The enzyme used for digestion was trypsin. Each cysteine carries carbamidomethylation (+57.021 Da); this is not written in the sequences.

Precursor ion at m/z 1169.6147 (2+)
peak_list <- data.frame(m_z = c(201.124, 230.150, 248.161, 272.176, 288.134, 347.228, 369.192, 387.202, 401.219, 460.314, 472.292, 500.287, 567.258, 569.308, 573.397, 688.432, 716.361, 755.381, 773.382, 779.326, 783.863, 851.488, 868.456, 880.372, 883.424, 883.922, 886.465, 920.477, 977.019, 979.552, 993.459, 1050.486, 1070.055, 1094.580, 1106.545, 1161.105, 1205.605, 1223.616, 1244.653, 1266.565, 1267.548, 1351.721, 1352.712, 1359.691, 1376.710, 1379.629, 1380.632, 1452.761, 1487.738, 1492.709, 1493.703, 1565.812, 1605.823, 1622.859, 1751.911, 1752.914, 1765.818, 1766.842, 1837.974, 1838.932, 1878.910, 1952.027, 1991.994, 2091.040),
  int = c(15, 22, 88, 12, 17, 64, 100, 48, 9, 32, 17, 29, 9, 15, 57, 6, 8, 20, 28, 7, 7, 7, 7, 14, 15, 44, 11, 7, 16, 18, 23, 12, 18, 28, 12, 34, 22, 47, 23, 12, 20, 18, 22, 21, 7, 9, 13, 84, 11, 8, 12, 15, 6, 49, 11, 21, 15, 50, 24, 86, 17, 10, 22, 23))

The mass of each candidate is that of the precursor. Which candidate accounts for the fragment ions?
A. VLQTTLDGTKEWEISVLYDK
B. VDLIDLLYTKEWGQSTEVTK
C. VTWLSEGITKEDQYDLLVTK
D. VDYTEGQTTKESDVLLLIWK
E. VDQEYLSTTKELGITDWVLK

Answer: C
Matched b and y ions: 0 for A, 4 for B, 29 for C, 0 for D and 0 for E.

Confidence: 99%
Peak annotations: 248.161: y2, 347.228: y3, 460.314: y4, 573.397: y5, 688.432: y6, 851.488: y7, 979.552: y8, 1094.580: y9, 1223.616: y10, 1351.721: y11, 1452.761: y12, 1622.859: y14, 1751.911: y15, 1838.932: y16, 1952.027: y17, 201.124: b2, 387.202: b3, 500.287: b4, 716.361: b6, 773.382: b7, 886.465: b8, 1244.653: b11, 1359.691: b12, 1487.738: b13, 1765.818: b15, 883.424: b15^2, 1878.910: b16, 1991.994: b17, 2091.040: b18, 230.150: y2-H2O, 1205.605: y10-H2O, 1605.823: y14-NH3, 369.192: b3-H2O, 569.308: b5-H2O, 755.381: b7-H2O, 868.456: b8-H2O, 472.292: a4, 1161.105: precursor-NH3^2, 288.134: int(TW), 401.219: int(TWL), 1752.914: y15 iso1